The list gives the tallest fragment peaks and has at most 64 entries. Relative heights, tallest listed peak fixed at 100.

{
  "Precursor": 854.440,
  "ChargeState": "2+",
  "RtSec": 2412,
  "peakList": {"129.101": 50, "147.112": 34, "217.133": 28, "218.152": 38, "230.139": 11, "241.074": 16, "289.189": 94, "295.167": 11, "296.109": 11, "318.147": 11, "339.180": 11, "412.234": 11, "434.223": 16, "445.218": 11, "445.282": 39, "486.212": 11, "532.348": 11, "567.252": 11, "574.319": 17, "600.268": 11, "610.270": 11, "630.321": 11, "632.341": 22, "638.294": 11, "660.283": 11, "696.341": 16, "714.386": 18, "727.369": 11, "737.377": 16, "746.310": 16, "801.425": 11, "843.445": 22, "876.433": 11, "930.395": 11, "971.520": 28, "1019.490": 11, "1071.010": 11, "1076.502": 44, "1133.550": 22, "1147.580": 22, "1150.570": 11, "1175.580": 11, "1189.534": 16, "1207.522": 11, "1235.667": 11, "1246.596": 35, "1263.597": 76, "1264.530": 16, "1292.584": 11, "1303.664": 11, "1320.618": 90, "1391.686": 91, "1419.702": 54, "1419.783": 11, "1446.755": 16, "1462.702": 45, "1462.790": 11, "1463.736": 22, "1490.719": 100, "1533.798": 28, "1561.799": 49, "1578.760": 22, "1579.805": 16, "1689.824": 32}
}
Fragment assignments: y1 +K = 147.11; y2 +A = 218.15; y3 +A = 289.19; y5 +GV = 445.28; y6 +E = 574.32; y7 +Y = 737.38; y10 +REQ = 1150.57; y11++ +I = 632.34; y13 +AE = 1463.74; b4 = 445.22; b6 +IR = 714.39; b7 +E = 843.45; b10 +QYE = 1263.60; b11 +G = 1320.62; b12 +V = 1419.70; b13 +A = 1490.72; b14 +A = 1561.80; y1-H2O = 129.10; y10-NH3 = 1133.55; b10-NH3 = 1246.60; a2 = 217.13
Leading candidate: IMAEIREQYEGVAAK
Confidence: confident
PTMs: none
Chemical formula: C74H122N20O24S
Monoisotopic mass: 1706.8662 Da
Cleavages seen: 12 of 14
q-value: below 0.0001

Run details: Species of origin: Cyprinus carpio. The sample: material: skin mucus; treatment: non-exposed control; group: non-exposed control. Enzyme: trypsin. The measurements were made on TripleTOF 5600.